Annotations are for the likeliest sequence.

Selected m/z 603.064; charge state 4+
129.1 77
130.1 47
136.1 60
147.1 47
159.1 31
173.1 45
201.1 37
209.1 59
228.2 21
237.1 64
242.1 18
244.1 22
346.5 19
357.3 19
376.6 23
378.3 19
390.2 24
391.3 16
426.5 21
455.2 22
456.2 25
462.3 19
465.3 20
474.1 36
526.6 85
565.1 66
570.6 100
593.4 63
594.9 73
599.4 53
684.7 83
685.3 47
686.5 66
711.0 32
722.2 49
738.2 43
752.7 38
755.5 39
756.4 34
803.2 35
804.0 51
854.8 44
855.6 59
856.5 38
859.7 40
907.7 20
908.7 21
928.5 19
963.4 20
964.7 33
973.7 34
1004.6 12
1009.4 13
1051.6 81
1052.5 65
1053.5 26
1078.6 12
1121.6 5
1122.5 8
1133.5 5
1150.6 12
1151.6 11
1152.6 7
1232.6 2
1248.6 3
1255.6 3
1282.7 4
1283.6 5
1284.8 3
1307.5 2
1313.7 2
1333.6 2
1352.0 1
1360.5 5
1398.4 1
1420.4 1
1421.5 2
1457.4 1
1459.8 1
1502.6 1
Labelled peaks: y1-H2O = 129.1 | y1 = 147.1 | a2 = 209.1 | y2-H2O = 228.2 | b2 = 237.1 | y4++ = 244.1 | b6++ = 346.5 | y6++ = 376.6 | y10-H2O+++ = 378.3 | y9++ = 526.6 | b10++ = 565.1 | b5 = 593.4 | b18+++ = 684.7 | b19+++ = 722.2 | y6 = 752.7 | y14++ = 803.2 | y15++ = 859.7 | y16++ = 908.7 | y17++ = 973.7 | y9 = 1051.6 | y9 isotope = 1052.5 | y10-NH3 = 1133.5 | y10 = 1150.6 | y10 isotope = 1151.6
Rank 1: HVVQEVLGEHMVPSDHQQIVK - 99%
Chemical formula: C105H169N31O32S; Theoretical neutral mass: 2408.2271 Da; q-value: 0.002; Protein match: Probable RNA-binding protein EIF1AD (Eif1ad, Q3THJ3); Position in protein: 9-29; Order not shown by the fragments: H1-V2, V3-Q4, G8-H10, P13-D15, H16-Q17

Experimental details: Species sampled: Mus musculus. Nuclear extracts, anti-FLAG M2 magnetic bead IP, on-bead trypsin/LysC digestion, C18 StageTip desalting; nano-LC on 50 cm C18 column, 100 min gradient, Orbitrap Fusion with HCD fragmentation and ion trap MS2; label-free quantification. Experimental condition: strain: TX1072 female embryonic stem cell line or derived clone; material: embryonic stem cell nuclear extract; extract: anti-FLAG immunoprecipitation, on-bead digest. enzyme=trypsin. Data were collected with HCD fragmentation on Orbitrap Fusion. Low-resolution MS/MS; allow 0.5 m/z on fragment masses.